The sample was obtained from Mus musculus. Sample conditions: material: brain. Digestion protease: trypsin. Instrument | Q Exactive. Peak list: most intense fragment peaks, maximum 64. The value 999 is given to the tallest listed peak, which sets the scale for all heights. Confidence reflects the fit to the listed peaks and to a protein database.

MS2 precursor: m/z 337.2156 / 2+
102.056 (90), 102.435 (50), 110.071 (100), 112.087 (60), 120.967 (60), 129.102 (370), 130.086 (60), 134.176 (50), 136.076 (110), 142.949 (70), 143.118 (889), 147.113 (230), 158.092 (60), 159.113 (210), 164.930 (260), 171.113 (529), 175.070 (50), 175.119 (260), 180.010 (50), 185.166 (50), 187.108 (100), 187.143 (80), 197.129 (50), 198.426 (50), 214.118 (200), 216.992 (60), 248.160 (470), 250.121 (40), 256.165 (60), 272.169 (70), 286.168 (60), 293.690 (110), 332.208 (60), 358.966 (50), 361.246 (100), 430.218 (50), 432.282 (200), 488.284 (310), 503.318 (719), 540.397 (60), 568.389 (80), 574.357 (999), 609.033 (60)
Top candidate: VAAALTK, likely, 65%; else VAAAITK, long shot, 30%
These differ only by I and L, which have the same mass.
Identified fragments for the first candidate:
574.357,y6
143.118,a2
503.318,y5
171.113,b2
248.160,y2
129.102,y1-H2O
147.113,y1
214.118,int AAA
432.282,y4
361.246,y3
130.086,y1-NH3
256.165,int AAL